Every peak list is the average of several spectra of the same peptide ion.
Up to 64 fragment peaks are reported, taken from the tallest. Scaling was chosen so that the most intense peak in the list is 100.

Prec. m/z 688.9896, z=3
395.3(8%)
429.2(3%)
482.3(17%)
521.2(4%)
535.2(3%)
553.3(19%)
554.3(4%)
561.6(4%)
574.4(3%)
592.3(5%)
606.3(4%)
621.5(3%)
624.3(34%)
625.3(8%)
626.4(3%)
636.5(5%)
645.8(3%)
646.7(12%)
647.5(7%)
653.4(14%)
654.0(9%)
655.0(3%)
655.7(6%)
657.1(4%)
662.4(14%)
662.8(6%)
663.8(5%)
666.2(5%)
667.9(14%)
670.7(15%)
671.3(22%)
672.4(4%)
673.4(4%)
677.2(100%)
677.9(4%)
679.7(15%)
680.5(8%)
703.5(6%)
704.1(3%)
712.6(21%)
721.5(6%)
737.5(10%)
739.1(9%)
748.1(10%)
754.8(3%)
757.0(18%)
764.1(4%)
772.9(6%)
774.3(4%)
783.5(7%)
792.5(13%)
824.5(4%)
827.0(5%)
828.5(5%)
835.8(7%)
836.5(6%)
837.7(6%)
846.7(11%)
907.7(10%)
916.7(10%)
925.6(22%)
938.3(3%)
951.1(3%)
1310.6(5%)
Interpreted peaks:
624.3	y(6)+
925.6	y(9)+ or y(18)++
712.6	b(14)-H2O++
553.3	y(5)+
757.0	b(15)++
482.3	y(4)+
792.5	b(16)++
846.7	y(16)++
916.7	y(18)-H2O++
737.5	y(7)+ or y(14)++
748.1	b(15)-H2O++
625.3	y(6)+ iso1
395.3	y(3)+
772.9	y(15)++
1310.6	b(13)-H2O+
592.3	b(6)+
824.5	y(8)+
554.3	y(5)+ iso1
521.2	b(5)+
574.4	b(6)-H2O+
621.5	b(12)++
ID: SQSAFAFDNTATSIAASTM(ox)K
Probability: 99%
Modifications: oxidation on M19
Elemental formula: C87H137N23O33S
Monoisotopic mass: 2063.9470 Da
Share of listed intensity explained: 38%
Cleavages seen: 8 of 19

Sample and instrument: The material is from Schizosaccharomyces pombe. Fragmented using CID. Expect fragment mass errors of up to 0.5 m/z.